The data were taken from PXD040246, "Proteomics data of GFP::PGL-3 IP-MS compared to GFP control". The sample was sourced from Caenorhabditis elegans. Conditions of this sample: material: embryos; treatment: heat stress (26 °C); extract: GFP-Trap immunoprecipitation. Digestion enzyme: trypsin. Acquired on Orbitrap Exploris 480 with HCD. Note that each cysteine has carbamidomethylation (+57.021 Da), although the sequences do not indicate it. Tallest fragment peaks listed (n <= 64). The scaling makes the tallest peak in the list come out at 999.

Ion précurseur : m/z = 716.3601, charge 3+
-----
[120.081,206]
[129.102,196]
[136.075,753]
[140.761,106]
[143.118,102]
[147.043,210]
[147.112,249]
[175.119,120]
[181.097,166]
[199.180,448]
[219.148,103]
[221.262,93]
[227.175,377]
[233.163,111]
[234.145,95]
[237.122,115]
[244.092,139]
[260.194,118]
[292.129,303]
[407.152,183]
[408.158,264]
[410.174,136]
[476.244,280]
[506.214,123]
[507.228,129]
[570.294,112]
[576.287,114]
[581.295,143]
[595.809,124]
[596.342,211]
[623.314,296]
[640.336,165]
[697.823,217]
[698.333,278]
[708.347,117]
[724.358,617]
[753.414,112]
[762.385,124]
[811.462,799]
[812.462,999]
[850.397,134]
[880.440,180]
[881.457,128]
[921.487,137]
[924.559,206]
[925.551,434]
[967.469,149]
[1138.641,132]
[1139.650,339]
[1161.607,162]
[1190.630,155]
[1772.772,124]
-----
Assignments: 147.11 y1 +K, 234.15 y2 +S, 476.24 y5 +GAN, 623.31 y6 +F, 724.36 y7 +T, 880.44 y9 +GV, 967.47 y10 +S, 697.82 y14^2, 227.18 b2 +LL, 753.41 b6, 129.10 y1-H2O, 199.18 a2, 120.08 F immonium, 136.08 Y immonium
Leading candidate: LLYTYVPSENSGVTFGANSK
Match confidence: fairly confident, 90%
PTMs: none
Species: Caenorhabditis elegans